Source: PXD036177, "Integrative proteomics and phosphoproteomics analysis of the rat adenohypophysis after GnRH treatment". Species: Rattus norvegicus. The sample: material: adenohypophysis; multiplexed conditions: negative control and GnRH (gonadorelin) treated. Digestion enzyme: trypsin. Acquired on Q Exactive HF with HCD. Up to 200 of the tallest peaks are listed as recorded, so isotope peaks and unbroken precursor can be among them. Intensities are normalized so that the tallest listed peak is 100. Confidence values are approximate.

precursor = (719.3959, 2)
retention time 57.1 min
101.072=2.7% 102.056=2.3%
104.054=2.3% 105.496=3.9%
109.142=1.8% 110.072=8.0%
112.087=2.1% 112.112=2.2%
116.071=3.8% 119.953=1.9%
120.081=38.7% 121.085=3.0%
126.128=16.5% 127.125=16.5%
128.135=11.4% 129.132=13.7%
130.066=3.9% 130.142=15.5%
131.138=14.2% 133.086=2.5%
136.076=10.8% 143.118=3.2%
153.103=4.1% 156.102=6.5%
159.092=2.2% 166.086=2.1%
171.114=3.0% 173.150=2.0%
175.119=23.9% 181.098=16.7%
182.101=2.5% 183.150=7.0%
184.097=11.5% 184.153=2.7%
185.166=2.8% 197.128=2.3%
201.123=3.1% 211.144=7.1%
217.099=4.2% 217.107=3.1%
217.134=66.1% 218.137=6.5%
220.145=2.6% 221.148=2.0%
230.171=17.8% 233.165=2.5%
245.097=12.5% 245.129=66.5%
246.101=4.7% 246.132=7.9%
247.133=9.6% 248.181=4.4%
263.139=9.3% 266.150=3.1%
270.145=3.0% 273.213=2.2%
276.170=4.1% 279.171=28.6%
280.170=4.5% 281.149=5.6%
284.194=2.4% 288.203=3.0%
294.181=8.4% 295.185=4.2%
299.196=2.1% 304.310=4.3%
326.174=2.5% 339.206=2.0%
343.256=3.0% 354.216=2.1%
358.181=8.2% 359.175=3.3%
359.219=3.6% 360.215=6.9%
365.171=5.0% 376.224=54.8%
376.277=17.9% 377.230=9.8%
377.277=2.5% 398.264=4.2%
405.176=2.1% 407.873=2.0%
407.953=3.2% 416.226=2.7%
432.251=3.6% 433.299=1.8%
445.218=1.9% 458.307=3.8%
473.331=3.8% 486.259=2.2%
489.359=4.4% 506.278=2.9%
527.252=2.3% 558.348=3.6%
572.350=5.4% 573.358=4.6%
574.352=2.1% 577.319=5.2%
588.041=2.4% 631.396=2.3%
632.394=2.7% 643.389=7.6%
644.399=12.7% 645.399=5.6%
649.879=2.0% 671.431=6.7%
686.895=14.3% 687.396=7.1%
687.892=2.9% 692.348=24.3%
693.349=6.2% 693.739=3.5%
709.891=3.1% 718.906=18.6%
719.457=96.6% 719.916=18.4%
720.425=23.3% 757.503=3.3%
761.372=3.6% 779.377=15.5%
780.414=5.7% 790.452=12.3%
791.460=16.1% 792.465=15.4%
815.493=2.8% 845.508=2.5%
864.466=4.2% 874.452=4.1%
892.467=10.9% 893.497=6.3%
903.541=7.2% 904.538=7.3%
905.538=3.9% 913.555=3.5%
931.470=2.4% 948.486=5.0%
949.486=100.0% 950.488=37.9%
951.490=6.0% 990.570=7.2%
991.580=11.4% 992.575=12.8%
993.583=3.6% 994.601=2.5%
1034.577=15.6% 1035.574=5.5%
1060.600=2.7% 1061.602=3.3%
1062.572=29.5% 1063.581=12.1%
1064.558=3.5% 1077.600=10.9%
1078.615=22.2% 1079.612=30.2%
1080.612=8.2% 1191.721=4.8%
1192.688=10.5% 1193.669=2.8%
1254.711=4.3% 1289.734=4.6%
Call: (tmt)-EFADSLGIPFL
Assignment confidence: confident
Mods: a TMT 6/10/11-plex tag on the N-terminus
Monoisotopic mass: 1436.7754 Da
Peptide ends: one end was not made by the enzyme
Order not fixed by the main ion series: F10-L11
Ions assigned: y2 279.171, y3 376.224, b1 359.219, b2 506.278, b3 577.319, b4 692.348, b5 779.377, b6 892.467, b7 949.486, b8 1062.572, b5-H2O 761.372, b6-H2O 874.452, b7-H2O 931.470, a6 864.466, a8 1034.577, imm. E 102.056, imm. F 120.081, cleaved tag 230.171, reporter ion 126.128, reporter ion 127.125, reporter ion 128.135, reporter ion 129.132, reporter ion 130.142, reporter ion 131.138, imm. F 13C 121.085, y3 13C 377.230, b4 13C 693.349, b7 13C 950.488, b7 13C2 951.490, a8 13C 1035.574, b8 13C 1063.581